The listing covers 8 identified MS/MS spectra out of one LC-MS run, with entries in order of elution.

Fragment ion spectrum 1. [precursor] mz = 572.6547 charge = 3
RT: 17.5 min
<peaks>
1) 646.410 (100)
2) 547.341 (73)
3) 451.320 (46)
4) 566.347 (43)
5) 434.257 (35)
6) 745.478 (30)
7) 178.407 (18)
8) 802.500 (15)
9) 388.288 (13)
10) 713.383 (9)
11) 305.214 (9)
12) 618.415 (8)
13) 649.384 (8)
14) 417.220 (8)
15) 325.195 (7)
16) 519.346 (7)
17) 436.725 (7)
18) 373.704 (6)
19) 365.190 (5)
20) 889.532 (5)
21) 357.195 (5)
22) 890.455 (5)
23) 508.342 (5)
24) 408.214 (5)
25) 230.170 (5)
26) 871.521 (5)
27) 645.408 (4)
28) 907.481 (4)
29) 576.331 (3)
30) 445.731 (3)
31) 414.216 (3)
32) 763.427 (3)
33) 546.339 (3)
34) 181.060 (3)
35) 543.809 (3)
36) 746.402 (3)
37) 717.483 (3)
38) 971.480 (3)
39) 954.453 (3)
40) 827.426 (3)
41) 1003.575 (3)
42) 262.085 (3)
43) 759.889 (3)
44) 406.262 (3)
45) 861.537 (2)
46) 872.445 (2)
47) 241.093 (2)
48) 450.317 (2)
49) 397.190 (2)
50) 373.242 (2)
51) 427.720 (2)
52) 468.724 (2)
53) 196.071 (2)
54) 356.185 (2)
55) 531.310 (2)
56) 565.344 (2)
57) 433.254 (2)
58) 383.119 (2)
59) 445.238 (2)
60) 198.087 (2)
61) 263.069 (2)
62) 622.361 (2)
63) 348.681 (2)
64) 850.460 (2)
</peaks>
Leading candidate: [TMTpro]-EIVVGSNM[Oxidation]DK[TMTpro] (99%)
Error: +0.1 ppm; Observed mass: 1714.942 Da
Assigned peaks:
<peaks>
1) 646.410 (100) [b3]
2) 547.341 (73) [b2]
3) 451.320 (46) [y1]
4) 566.347 (43) [y2]
5) 434.257 (35) [b1]
6) 745.478 (30) [b4]
7) 178.407 (18) [unassigned]
8) 802.500 (15) [b5]
9) 388.288 (13) [unassigned]
10) 713.383 (9) [y3]
11) 305.214 (9) [tag ion]
12) 618.415 (8) [a3]
13) 649.384 (8) [y3-CH4SO]
14) 417.220 (8) [unassigned]
15) 325.195 (7) [y3-CH4SO^2]
16) 519.346 (7) [a2]
17) 436.725 (7) [unassigned]
18) 373.704 (6) [unassigned]
19) 365.190 (5) [unassigned]
20) 889.532 (5) [b6]
21) 357.195 (5) [y3^2]
22) 890.455 (5) [unassigned]
23) 508.342 (5) [unassigned]
24) 408.214 (5) [unassigned]
25) 230.170 (5) [unassigned]
26) 871.521 (5) [b6-H2O]
27) 645.408 (4) [unassigned]
28) 907.481 (4) [y6-CH4SO]
29) 576.331 (3) [unassigned]
30) 445.731 (3) [unassigned]
31) 414.216 (3) [y4^2]
32) 763.427 (3) [y4-CH4SO]
33) 546.339 (3) [unassigned]
34) 181.060 (3) [unassigned]
35) 543.809 (3) [unassigned]
36) 746.402 (3) [unassigned]
37) 717.483 (3) [a4]
38) 971.480 (3) [y6]
39) 954.453 (3) [y6-NH3]
40) 827.426 (3) [y4]
41) 1003.575 (3) [b7]
42) 262.085 (3) [internal NM[Oxidation]]
43) 759.889 (3) [unassigned]
44) 406.262 (3) [a1]
45) 861.537 (2) [a6]
46) 872.445 (2) [unassigned]
47) 241.093 (2) [unassigned]
48) 450.317 (2) [unassigned]
49) 397.190 (2) [unassigned]
50) 373.242 (2) [unassigned]
51) 427.720 (2) [unassigned]
52) 468.724 (2) [unassigned]
53) 196.071 (2) [unassigned]
54) 356.185 (2) [unassigned]
55) 531.310 (2) [unassigned]
56) 565.344 (2) [unassigned]
57) 433.254 (2) [unassigned]
58) 383.119 (2) [unassigned]
59) 445.238 (2) [unassigned]
60) 198.087 (2) [unassigned]
61) 263.069 (2) [internal M[Oxidation]D]
62) 622.361 (2) [unassigned]
63) 348.681 (2) [y3-NH3^2]
64) 850.460 (2) [y5-CH4SO]
</peaks>

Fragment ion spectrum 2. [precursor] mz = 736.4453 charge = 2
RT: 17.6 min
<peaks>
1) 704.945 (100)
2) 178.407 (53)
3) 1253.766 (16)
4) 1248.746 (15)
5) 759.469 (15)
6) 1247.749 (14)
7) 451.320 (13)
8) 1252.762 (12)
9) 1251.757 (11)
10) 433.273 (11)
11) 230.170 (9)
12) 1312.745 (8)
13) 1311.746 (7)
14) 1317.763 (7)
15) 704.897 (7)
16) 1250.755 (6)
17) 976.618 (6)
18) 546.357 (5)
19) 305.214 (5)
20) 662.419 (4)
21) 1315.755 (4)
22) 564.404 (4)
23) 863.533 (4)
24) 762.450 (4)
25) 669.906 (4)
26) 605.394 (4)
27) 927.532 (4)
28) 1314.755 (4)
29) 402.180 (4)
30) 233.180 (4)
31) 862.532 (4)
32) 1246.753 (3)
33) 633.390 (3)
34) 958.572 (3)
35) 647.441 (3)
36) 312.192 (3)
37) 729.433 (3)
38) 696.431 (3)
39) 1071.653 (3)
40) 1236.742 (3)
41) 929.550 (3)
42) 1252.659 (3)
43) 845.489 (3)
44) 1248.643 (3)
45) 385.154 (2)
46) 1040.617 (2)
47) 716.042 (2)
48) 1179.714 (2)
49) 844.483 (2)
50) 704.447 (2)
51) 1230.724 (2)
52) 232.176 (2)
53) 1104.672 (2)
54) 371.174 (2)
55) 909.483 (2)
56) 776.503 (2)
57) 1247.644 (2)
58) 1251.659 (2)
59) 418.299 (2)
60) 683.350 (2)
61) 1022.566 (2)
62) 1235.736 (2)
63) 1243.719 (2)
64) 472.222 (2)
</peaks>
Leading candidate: [TMTpro]-QLSQM[Oxidation]LK[TMTpro] (90%)
Error: +2.4 ppm; Observed mass: 1470.876 Da
Assigned peaks:
<peaks>
1) 704.945 (100) [unassigned]
2) 178.407 (53) [unassigned]
3) 1253.766 (16) [unassigned]
4) 1248.746 (15) [unassigned]
5) 759.469 (15) [unassigned]
6) 1247.749 (14) [unassigned]
7) 451.320 (13) [y1]
8) 1252.762 (12) [unassigned]
9) 1251.757 (11) [unassigned]
10) 433.273 (11) [b1]
11) 230.170 (9) [unassigned]
12) 1312.745 (8) [unassigned]
13) 1311.746 (7) [unassigned]
14) 1317.763 (7) [unassigned]
15) 704.897 (7) [unassigned]
16) 1250.755 (6) [unassigned]
17) 976.618 (6) [unassigned]
18) 546.357 (5) [b2]
19) 305.214 (5) [tag ion]
20) 662.419 (4) [unassigned]
21) 1315.755 (4) [unassigned]
22) 564.404 (4) [y2]
23) 863.533 (4) [y5-CH4SO+i]
24) 762.450 (4) [unassigned]
25) 669.906 (4) [unassigned]
26) 605.394 (4) [a3]
27) 927.532 (4) [unassigned]
28) 1314.755 (4) [unassigned]
29) 402.180 (4) [unassigned]
30) 233.180 (4) [unassigned]
31) 862.532 (4) [y5-CH4SO]
32) 1246.753 (3) [unassigned]
33) 633.390 (3) [b3]
34) 958.572 (3) [unassigned]
35) 647.441 (3) [y3-CH4SO]
36) 312.192 (3) [unassigned]
37) 729.433 (3) [unassigned]
38) 696.431 (3) [unassigned]
39) 1071.653 (3) [unassigned]
40) 1236.742 (3) [unassigned]
41) 929.550 (3) [unassigned]
42) 1252.659 (3) [unassigned]
43) 845.489 (3) [b5-CH4SO+i]
44) 1248.643 (3) [unassigned]
45) 385.154 (2) [unassigned]
46) 1040.617 (2) [unassigned]
47) 716.042 (2) [unassigned]
48) 1179.714 (2) [unassigned]
49) 844.483 (2) [b5-CH4SO]
50) 704.447 (2) [p-CH4SO^2]
51) 1230.724 (2) [unassigned]
52) 232.176 (2) [unassigned]
53) 1104.672 (2) [unassigned]
54) 371.174 (2) [unassigned]
55) 909.483 (2) [unassigned]
56) 776.503 (2) [unassigned]
57) 1247.644 (2) [unassigned]
58) 1251.659 (2) [unassigned]
59) 418.299 (2) [unassigned]
60) 683.350 (2) [unassigned]
61) 1022.566 (2) [unassigned]
62) 1235.736 (2) [unassigned]
63) 1243.719 (2) [unassigned]
64) 472.222 (2) [unassigned]
</peaks>

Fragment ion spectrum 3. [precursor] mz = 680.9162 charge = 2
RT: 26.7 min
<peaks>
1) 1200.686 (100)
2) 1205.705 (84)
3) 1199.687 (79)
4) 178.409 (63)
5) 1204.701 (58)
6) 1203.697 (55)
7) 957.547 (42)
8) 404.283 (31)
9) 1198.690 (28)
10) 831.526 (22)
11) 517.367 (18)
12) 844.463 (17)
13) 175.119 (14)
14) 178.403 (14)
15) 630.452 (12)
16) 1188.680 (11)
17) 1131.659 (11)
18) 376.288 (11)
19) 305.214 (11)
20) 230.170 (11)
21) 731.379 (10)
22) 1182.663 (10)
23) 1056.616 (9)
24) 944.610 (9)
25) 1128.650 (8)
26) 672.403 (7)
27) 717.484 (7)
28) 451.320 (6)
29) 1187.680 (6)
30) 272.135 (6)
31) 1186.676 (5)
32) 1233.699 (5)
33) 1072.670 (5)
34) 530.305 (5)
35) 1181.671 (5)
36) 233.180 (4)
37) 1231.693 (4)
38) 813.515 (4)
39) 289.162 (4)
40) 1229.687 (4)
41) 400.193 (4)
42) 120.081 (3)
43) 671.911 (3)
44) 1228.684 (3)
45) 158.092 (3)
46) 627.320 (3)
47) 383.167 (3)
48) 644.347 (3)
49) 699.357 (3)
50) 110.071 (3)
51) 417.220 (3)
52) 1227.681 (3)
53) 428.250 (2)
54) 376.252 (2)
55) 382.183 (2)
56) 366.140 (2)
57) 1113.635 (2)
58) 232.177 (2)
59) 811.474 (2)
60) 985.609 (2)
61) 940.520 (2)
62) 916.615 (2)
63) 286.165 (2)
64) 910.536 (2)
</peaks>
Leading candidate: [TMTpro]-VILSNIQNR (99%)
Error: +1.4 ppm; Observed mass: 1359.818 Da
Assigned peaks:
<peaks>
1) 1200.686 (100) [unassigned]
2) 1205.705 (84) [unassigned]
3) 1199.687 (79) [unassigned]
4) 178.409 (63) [unassigned]
5) 1204.701 (58) [unassigned]
6) 1203.697 (55) [unassigned]
7) 957.547 (42) [y8]
8) 404.283 (31) [b1]
9) 1198.690 (28) [unassigned]
10) 831.526 (22) [b5]
11) 517.367 (18) [b2]
12) 844.463 (17) [y7]
13) 175.119 (14) [y1]
14) 178.403 (14) [unassigned]
15) 630.452 (12) [b3]
16) 1188.680 (11) [unassigned]
17) 1131.659 (11) [unassigned]
18) 376.288 (11) [a1]
19) 305.214 (11) [tag ion]
20) 230.170 (11) [unassigned]
21) 731.379 (10) [y6]
22) 1182.663 (10) [unassigned]
23) 1056.616 (9) [unassigned]
24) 944.610 (9) [b6]
25) 1128.650 (8) [unassigned]
26) 672.403 (7) [p-NH3^2]
27) 717.484 (7) [b4]
28) 451.320 (6) [unassigned]
29) 1187.680 (6) [unassigned]
30) 272.135 (6) [y2-NH3]
31) 1186.676 (5) [unassigned]
32) 1233.699 (5) [unassigned]
33) 1072.670 (5) [b7]
34) 530.305 (5) [y4]
35) 1181.671 (5) [unassigned]
36) 233.180 (4) [unassigned]
37) 1231.693 (4) [unassigned]
38) 813.515 (4) [b5-H2O]
39) 289.162 (4) [y2]
40) 1229.687 (4) [unassigned]
41) 400.193 (4) [y3-NH3]
42) 120.081 (3) [unassigned]
43) 671.911 (3) [p-H2O^2]
44) 1228.684 (3) [unassigned]
45) 158.092 (3) [y1-NH3]
46) 627.320 (3) [y5-NH3]
47) 383.167 (3) [unassigned]
48) 644.347 (3) [y5]
49) 699.357 (3) [unassigned]
50) 110.071 (3) [unassigned]
51) 417.220 (3) [y3]
52) 1227.681 (3) [unassigned]
53) 428.250 (2) [internal ILSN]
54) 376.252 (2) [unassigned]
55) 382.183 (2) [unassigned]
56) 366.140 (2) [unassigned]
57) 1113.635 (2) [unassigned]
58) 232.177 (2) [unassigned]
59) 811.474 (2) [unassigned]
60) 985.609 (2) [unassigned]
61) 940.520 (2) [y8-NH3]
62) 916.615 (2) [a6]
63) 286.165 (2) [unassigned]
64) 910.536 (2) [unassigned]
</peaks>

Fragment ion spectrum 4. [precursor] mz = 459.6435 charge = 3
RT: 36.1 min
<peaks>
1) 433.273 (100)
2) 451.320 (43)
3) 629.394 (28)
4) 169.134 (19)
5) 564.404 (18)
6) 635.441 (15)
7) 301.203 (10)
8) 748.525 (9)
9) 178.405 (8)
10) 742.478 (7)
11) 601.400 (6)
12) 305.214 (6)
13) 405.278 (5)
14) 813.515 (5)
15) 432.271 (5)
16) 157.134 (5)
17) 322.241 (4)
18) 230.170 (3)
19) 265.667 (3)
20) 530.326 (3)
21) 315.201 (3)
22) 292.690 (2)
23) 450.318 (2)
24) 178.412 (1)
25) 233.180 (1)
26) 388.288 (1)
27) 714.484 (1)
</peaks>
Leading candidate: [TMTpro]-QPVLAIK[TMTpro] (99%)
Error: +2.8 ppm; Observed mass: 1375.909 Da
Assigned peaks:
<peaks>
1) 433.273 (100) [b1]
2) 451.320 (43) [y1]
3) 629.394 (28) [b3]
4) 169.134 (19) [unassigned]
5) 564.404 (18) [y2]
6) 635.441 (15) [y3]
7) 301.203 (10) [unassigned]
8) 748.525 (9) [y4]
9) 178.405 (8) [unassigned]
10) 742.478 (7) [b4]
11) 601.400 (6) [a3]
12) 305.214 (6) [tag ion]
13) 405.278 (5) [a1]
14) 813.515 (5) [b5]
15) 432.271 (5) [unassigned]
16) 157.134 (5) [unassigned]
17) 322.241 (4) [unassigned]
18) 230.170 (3) [unassigned]
19) 265.667 (3) [unassigned]
20) 530.326 (3) [b2]
21) 315.201 (3) [unassigned]
22) 292.690 (2) [unassigned]
23) 450.318 (2) [unassigned]
24) 178.412 (1) [unassigned]
25) 233.180 (1) [unassigned]
26) 388.288 (1) [unassigned]
27) 714.484 (1) [a4]
</peaks>

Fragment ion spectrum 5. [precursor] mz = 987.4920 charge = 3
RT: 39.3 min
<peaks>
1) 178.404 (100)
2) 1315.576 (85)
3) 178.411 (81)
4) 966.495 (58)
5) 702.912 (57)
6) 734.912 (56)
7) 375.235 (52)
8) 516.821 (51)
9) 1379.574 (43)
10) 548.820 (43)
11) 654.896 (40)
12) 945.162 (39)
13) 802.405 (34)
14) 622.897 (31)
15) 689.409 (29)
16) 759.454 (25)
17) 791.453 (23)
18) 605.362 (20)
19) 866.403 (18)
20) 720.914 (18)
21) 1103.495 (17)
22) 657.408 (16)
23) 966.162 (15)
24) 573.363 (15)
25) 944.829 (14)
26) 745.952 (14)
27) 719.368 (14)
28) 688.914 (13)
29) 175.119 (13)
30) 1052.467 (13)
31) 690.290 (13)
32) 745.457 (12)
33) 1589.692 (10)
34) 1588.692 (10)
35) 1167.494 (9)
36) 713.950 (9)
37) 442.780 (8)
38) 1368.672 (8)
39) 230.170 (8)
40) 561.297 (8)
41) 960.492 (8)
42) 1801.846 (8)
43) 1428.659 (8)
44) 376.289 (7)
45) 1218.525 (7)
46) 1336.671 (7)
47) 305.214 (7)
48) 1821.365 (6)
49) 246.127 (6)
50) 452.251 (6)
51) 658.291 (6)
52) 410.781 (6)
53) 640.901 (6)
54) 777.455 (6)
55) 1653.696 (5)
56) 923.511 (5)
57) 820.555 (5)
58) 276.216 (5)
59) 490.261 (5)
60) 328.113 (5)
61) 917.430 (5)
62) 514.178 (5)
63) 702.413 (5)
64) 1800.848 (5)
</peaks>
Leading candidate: [TMTpro]-M[Oxidation]K[TMTpro]PDIVC[Carbamidomethyl]IPDDADM[Oxidation]GTADSLR (99%)
Error: -1.5 ppm; Observed mass: 2959.454 Da
Assigned peaks:
<peaks>
1) 178.404 (100) [unassigned]
2) 1315.576 (85) [y13-CH4SO]
3) 178.411 (81) [unassigned]
4) 966.495 (58) [unassigned]
5) 702.912 (57) [unassigned]
6) 734.912 (56) [b7^2]
7) 375.235 (52) [y3]
8) 516.821 (51) [unassigned]
9) 1379.574 (43) [y13]
10) 548.820 (43) [b4^2]
11) 654.896 (40) [b6^2]
12) 945.162 (39) [unassigned]
13) 802.405 (34) [y8-CH4SO]
14) 622.897 (31) [unassigned]
15) 689.409 (29) [unassigned]
16) 759.454 (25) [unassigned]
17) 791.453 (23) [b8^2]
18) 605.362 (20) [b5^2]
19) 866.403 (18) [y8]
20) 720.914 (18) [unassigned]
21) 1103.495 (17) [y11-CH4SO]
22) 657.408 (16) [unassigned]
23) 966.162 (15) [p-CH4SO^3]
24) 573.363 (15) [unassigned]
25) 944.829 (14) [unassigned]
26) 745.952 (14) [unassigned]
27) 719.368 (14) [y7]
28) 688.914 (13) [unassigned]
29) 175.119 (13) [y1]
30) 1052.467 (13) [y10]
31) 690.290 (13) [y13^2]
32) 745.457 (12) [unassigned]
33) 1589.692 (10) [y15-CH4SO+i]
34) 1588.692 (10) [y15-CH4SO]
35) 1167.494 (9) [y11]
36) 713.950 (9) [unassigned]
37) 442.780 (8) [b2^2]
38) 1368.672 (8) [unassigned]
39) 230.170 (8) [unassigned]
40) 561.297 (8) [y5]
41) 960.492 (8) [unassigned]
42) 1801.846 (8) [y17-CH4SO+i]
43) 1428.659 (8) [y14-CH4SO]
44) 376.289 (7) [unassigned]
45) 1218.525 (7) [y12-CH4SO]
46) 1336.671 (7) [unassigned]
47) 305.214 (7) [tag ion]
48) 1821.365 (6) [unassigned]
49) 246.127 (6) [unassigned]
50) 452.251 (6) [b1]
51) 658.291 (6) [y13-CH4SO^2]
52) 410.781 (6) [unassigned]
53) 640.901 (6) [unassigned]
54) 777.455 (6) [unassigned]
55) 1653.696 (5) [unassigned]
56) 923.511 (5) [unassigned]
57) 820.555 (5) [b2-CH4SO]
58) 276.216 (5) [unassigned]
59) 490.261 (5) [y4]
60) 328.113 (5) [internal PDD]
61) 917.430 (5) [y9-CH4SO]
62) 514.178 (5) [internal PDDAD]
63) 702.413 (5) [unassigned]
64) 1800.848 (5) [y17-CH4SO]
</peaks>

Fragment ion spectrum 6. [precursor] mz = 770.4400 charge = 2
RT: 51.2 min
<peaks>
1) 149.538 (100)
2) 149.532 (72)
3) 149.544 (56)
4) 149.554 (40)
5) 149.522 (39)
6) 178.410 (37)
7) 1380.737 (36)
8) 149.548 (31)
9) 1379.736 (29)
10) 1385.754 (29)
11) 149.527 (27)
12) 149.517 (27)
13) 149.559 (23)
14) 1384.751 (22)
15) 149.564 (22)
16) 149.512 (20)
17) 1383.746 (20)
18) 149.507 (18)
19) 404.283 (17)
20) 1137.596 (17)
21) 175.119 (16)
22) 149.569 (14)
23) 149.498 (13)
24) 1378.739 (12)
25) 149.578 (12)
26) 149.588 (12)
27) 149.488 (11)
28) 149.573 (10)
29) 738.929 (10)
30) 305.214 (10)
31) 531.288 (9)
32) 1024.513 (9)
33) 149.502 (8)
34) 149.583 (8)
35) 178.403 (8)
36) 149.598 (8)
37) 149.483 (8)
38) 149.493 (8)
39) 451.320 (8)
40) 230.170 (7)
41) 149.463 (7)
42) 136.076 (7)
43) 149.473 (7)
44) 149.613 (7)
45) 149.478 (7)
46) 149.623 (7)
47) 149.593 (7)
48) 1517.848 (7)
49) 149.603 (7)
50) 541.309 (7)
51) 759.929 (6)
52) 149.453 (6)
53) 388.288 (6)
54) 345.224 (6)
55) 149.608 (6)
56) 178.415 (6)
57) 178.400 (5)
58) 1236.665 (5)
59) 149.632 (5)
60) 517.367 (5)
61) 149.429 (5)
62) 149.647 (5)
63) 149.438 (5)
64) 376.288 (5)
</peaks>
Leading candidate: [TMTpro]-VISYLEGEAVR (90%)
Error: +1.7 ppm; Observed mass: 1538.865 Da
Assigned peaks:
<peaks>
1) 149.538 (100) [unassigned]
2) 149.532 (72) [unassigned]
3) 149.544 (56) [unassigned]
4) 149.554 (40) [unassigned]
5) 149.522 (39) [unassigned]
6) 178.410 (37) [unassigned]
7) 1380.737 (36) [unassigned]
8) 149.548 (31) [unassigned]
9) 1379.736 (29) [unassigned]
10) 1385.754 (29) [unassigned]
11) 149.527 (27) [unassigned]
12) 149.517 (27) [unassigned]
13) 149.559 (23) [unassigned]
14) 1384.751 (22) [unassigned]
15) 149.564 (22) [unassigned]
16) 149.512 (20) [unassigned]
17) 1383.746 (20) [unassigned]
18) 149.507 (18) [unassigned]
19) 404.283 (17) [b1]
20) 1137.596 (17) [unassigned]
21) 175.119 (16) [y1]
22) 149.569 (14) [unassigned]
23) 149.498 (13) [unassigned]
24) 1378.739 (12) [unassigned]
25) 149.578 (12) [unassigned]
26) 149.588 (12) [unassigned]
27) 149.488 (11) [unassigned]
28) 149.573 (10) [unassigned]
29) 738.929 (10) [unassigned]
30) 305.214 (10) [tag ion]
31) 531.288 (9) [y5]
32) 1024.513 (9) [unassigned]
33) 149.502 (8) [unassigned]
34) 149.583 (8) [unassigned]
35) 178.403 (8) [unassigned]
36) 149.598 (8) [unassigned]
37) 149.483 (8) [unassigned]
38) 149.493 (8) [unassigned]
39) 451.320 (8) [unassigned]
40) 230.170 (7) [unassigned]
41) 149.463 (7) [unassigned]
42) 136.076 (7) [Imm-Y]
43) 149.473 (7) [unassigned]
44) 149.613 (7) [unassigned]
45) 149.478 (7) [unassigned]
46) 149.623 (7) [unassigned]
47) 149.593 (7) [unassigned]
48) 1517.848 (7) [unassigned]
49) 149.603 (7) [unassigned]
50) 541.309 (7) [unassigned]
51) 759.929 (6) [unassigned]
52) 149.453 (6) [unassigned]
53) 388.288 (6) [unassigned]
54) 345.224 (6) [y3]
55) 149.608 (6) [unassigned]
56) 178.415 (6) [unassigned]
57) 178.400 (5) [unassigned]
58) 1236.665 (5) [unassigned]
59) 149.632 (5) [unassigned]
60) 517.367 (5) [b2]
61) 149.429 (5) [unassigned]
62) 149.647 (5) [unassigned]
63) 149.438 (5) [unassigned]
64) 376.288 (5) [a1]
</peaks>

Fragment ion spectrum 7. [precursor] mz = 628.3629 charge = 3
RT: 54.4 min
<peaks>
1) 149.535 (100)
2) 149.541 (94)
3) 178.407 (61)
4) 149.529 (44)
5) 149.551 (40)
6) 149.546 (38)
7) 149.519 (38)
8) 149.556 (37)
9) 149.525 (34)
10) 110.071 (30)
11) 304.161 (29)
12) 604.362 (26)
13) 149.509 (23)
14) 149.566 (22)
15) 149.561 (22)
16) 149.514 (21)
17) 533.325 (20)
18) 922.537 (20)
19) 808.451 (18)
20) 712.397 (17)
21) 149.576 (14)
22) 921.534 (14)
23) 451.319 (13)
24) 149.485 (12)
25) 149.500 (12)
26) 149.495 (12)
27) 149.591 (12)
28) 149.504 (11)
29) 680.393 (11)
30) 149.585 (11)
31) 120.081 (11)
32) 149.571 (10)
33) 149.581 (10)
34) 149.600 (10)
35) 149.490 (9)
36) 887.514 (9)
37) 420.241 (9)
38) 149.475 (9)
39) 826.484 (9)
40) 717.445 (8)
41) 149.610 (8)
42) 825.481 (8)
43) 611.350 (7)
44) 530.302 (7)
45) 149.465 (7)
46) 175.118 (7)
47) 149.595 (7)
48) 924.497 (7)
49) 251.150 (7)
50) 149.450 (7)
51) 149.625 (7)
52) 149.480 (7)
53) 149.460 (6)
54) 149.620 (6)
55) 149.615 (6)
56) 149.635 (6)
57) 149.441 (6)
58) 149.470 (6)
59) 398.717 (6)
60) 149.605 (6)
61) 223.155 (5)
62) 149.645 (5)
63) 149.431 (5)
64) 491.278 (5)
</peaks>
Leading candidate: [TMTpro]-DIFQLHLTC[Carbamidomethyl]K[TMTpro] (90%)
Error: +2.0 ppm; Observed mass: 1882.067 Da
Assigned peaks:
<peaks>
1) 149.535 (100) [unassigned]
2) 149.541 (94) [unassigned]
3) 178.407 (61) [unassigned]
4) 149.529 (44) [unassigned]
5) 149.551 (40) [unassigned]
6) 149.546 (38) [unassigned]
7) 149.519 (38) [unassigned]
8) 149.556 (37) [unassigned]
9) 149.525 (34) [unassigned]
10) 110.071 (30) [Imm-H]
11) 304.161 (29) [unassigned]
12) 604.362 (26) [unassigned]
13) 149.509 (23) [unassigned]
14) 149.566 (22) [unassigned]
15) 149.561 (22) [unassigned]
16) 149.514 (21) [unassigned]
17) 533.325 (20) [b2]
18) 922.537 (20) [unassigned]
19) 808.451 (18) [b4]
20) 712.397 (17) [y3]
21) 149.576 (14) [unassigned]
22) 921.534 (14) [b5]
23) 451.319 (13) [y1]
24) 149.485 (12) [unassigned]
25) 149.500 (12) [unassigned]
26) 149.495 (12) [unassigned]
27) 149.591 (12) [unassigned]
28) 149.504 (11) [unassigned]
29) 680.393 (11) [b3]
30) 149.585 (11) [unassigned]
31) 120.081 (11) [Imm-F]
32) 149.571 (10) [unassigned]
33) 149.581 (10) [unassigned]
34) 149.600 (10) [unassigned]
35) 149.490 (9) [unassigned]
36) 887.514 (9) [unassigned]
37) 420.241 (9) [b1]
38) 149.475 (9) [unassigned]
39) 826.484 (9) [unassigned]
40) 717.445 (8) [unassigned]
41) 149.610 (8) [unassigned]
42) 825.481 (8) [y4]
43) 611.350 (7) [y2]
44) 530.302 (7) [unassigned]
45) 149.465 (7) [unassigned]
46) 175.118 (7) [unassigned]
47) 149.595 (7) [unassigned]
48) 924.497 (7) [unassigned]
49) 251.150 (7) [unassigned]
50) 149.450 (7) [unassigned]
51) 149.625 (7) [unassigned]
52) 149.480 (7) [unassigned]
53) 149.460 (6) [unassigned]
54) 149.620 (6) [unassigned]
55) 149.615 (6) [unassigned]
56) 149.635 (6) [unassigned]
57) 149.441 (6) [unassigned]
58) 149.470 (6) [unassigned]
59) 398.717 (6) [unassigned]
60) 149.605 (6) [unassigned]
61) 223.155 (5) [unassigned]
62) 149.645 (5) [unassigned]
63) 149.431 (5) [unassigned]
64) 491.278 (5) [unassigned]
</peaks>

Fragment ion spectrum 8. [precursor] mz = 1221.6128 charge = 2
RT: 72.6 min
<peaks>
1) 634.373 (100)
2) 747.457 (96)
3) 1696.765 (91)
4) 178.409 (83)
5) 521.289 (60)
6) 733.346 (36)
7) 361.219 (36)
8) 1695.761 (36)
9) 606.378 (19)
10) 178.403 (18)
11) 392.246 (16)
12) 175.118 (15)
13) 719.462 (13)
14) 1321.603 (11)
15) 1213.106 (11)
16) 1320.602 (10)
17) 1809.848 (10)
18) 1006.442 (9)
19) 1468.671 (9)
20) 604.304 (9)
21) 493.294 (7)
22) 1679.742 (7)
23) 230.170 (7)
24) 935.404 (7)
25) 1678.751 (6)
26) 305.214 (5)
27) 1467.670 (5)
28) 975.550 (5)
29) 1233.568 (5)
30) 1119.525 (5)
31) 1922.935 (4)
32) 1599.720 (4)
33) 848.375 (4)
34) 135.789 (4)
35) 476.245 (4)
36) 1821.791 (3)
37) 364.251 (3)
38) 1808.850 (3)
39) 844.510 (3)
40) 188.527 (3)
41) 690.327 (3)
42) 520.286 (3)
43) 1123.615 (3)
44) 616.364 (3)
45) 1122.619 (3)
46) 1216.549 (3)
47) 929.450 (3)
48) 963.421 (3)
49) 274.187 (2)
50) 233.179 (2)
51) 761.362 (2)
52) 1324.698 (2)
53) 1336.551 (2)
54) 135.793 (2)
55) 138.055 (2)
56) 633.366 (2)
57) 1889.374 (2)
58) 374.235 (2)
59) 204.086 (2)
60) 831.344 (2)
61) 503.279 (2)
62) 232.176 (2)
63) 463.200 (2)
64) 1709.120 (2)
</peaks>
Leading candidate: [TMTpro]-SEIIPMFSNLASDEQDSVR (99%)
Error: +1.7 ppm; Observed mass: 2441.211 Da
Assigned peaks:
<peaks>
1) 634.373 (100) [b3]
2) 747.457 (96) [b4]
3) 1696.765 (91) [unassigned]
4) 178.409 (83) [unassigned]
5) 521.289 (60) [b2]
6) 733.346 (36) [y6]
7) 361.219 (36) [y3]
8) 1695.761 (36) [y15]
9) 606.378 (19) [a3]
10) 178.403 (18) [unassigned]
11) 392.246 (16) [b1]
12) 175.118 (15) [y1]
13) 719.462 (13) [a4]
14) 1321.603 (11) [y12+i]
15) 1213.106 (11) [p-NH3^2]
16) 1320.602 (10) [y12]
17) 1809.848 (10) [unassigned]
18) 1006.442 (9) [y9]
19) 1468.671 (9) [unassigned]
20) 604.304 (9) [y5]
21) 493.294 (7) [a2]
22) 1679.742 (7) [unassigned]
23) 230.170 (7) [unassigned]
24) 935.404 (7) [y8]
25) 1678.751 (6) [unassigned]
26) 305.214 (5) [tag ion]
27) 1467.670 (5) [y13]
28) 975.550 (5) [b6]
29) 1233.568 (5) [y11]
30) 1119.525 (5) [y10]
31) 1922.935 (4) [unassigned]
32) 1599.720 (4) [unassigned]
33) 848.375 (4) [y7]
34) 135.789 (4) [unassigned]
35) 476.245 (4) [y4]
36) 1821.791 (3) [unassigned]
37) 364.251 (3) [a1]
38) 1808.850 (3) [y16]
39) 844.510 (3) [b5]
40) 188.527 (3) [unassigned]
41) 690.327 (3) [internal PMFSNL]
42) 520.286 (3) [unassigned]
43) 1123.615 (3) [b7+i]
44) 616.364 (3) [b3-H2O]
45) 1122.619 (3) [b7]
46) 1216.549 (3) [y11-NH3]
47) 929.450 (3) [unassigned]
48) 963.421 (3) [unassigned]
49) 274.187 (2) [y2]
50) 233.179 (2) [unassigned]
51) 761.362 (2) [unassigned]
52) 1324.698 (2) [unassigned]
53) 1336.551 (2) [unassigned]
54) 135.793 (2) [unassigned]
55) 138.055 (2) [unassigned]
56) 633.366 (2) [unassigned]
57) 1889.374 (2) [unassigned]
58) 374.235 (2) [unassigned]
59) 204.086 (2) [unassigned]
60) 831.344 (2) [y7-NH3]
61) 503.279 (2) [b2-H2O]
62) 232.176 (2) [unassigned]
63) 463.200 (2) [internal PMFS]
64) 1709.120 (2) [unassigned]
</peaks>

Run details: This one is from Homo sapiens. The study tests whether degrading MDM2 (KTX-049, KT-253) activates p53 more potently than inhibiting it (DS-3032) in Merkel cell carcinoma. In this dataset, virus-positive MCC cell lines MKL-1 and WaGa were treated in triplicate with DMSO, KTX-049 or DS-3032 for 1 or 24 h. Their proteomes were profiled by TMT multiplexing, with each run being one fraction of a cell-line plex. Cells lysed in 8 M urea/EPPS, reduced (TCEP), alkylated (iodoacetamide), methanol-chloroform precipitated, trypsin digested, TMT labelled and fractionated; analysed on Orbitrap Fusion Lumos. Proteins were subjected to digestion with trypsin. Instrument = Orbitrap Fusion Lumos; fragmentation = HCD.